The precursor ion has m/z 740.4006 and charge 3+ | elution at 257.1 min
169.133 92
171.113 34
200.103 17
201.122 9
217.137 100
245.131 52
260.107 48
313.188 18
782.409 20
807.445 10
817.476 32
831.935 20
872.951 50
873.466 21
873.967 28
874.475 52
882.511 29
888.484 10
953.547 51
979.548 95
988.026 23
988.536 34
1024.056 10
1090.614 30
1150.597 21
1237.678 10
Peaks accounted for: {"y9+": 882.511, "y10+ +A": 953.547, "y11+ +H": 1090.614, "y12+ +F": 1237.678, "y14++ +YY": 782.409, "y15++ +V": 831.935, "y16++ +I": 888.484, "y18++ +AQ": 988.026, "b2+ +IM": 245.131, "b15-H2O++": 872.951, "b15-NH3++": 873.466, "a2+": 217.137, "internal LG": 171.113, "internal AQ": 200.103, "internal AQI": 313.188, "b15-NH3++ isotope": 873.967, "b15-NH3++ 2nd isotope": 874.475}
Candidate sequences:
1) IMAQIVYYFHAALQLGGPAR	0.90
Chemical formula: C104H159N27O25S; Calculated mass: 2218.1721 Da; Error: +3.5 ppm; Intensity explained: 62%; Cleavages seen: 8 of 19; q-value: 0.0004; Observed mass: 2218.180 Da; Order not fixed by the main ion series: I1-M2, A3-Q4, A12-R20

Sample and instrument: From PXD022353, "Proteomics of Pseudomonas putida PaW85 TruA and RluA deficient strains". The sample derives from Pseudomonas putida KT2440. The sample: strain: PaW85 (KT2440 isogenic); material: whole cells; genotype: wild type; medium: M9 glucose + casamino acids; time: mid-log phase. Enzyme: trypsin. The mass spectrometer used for acquisition was LTQ Orbitrap XL.